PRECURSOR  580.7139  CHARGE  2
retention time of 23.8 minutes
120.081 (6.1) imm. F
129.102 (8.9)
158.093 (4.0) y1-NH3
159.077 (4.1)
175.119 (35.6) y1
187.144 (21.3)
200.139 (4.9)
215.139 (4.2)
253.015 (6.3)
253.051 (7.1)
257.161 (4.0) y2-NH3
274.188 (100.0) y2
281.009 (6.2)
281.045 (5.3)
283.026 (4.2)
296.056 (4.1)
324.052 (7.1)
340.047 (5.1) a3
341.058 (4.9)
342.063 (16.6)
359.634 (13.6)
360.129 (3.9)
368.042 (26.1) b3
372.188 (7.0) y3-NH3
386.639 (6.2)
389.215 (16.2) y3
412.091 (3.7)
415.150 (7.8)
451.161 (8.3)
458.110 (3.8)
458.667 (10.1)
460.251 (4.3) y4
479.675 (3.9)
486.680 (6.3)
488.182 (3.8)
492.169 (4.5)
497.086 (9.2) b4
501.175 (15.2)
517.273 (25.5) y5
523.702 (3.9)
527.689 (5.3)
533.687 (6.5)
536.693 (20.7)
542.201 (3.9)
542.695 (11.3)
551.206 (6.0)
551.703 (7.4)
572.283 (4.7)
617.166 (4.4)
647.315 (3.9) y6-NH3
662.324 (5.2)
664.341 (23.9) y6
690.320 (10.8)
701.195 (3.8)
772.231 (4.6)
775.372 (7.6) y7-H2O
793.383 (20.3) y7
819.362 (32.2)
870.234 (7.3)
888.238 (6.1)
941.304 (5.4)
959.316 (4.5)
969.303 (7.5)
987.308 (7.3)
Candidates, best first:
  DAQEFGADVR with an iron(III) ion in place of three protons (+52.911 Da); the site is not settled - 0.90
Source protein: Bromodomain-containing protein 4 (BRD4, O60885)

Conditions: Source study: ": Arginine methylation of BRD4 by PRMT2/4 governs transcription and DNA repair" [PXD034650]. The sample under study is from Homo sapiens. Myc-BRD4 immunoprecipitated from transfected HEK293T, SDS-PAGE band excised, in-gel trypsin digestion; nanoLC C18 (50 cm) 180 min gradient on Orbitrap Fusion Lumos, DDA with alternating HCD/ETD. Digestion was done with trypsin. Peptides were fragmented with HCD and the spectra were recorded on Orbitrap Fusion Lumos.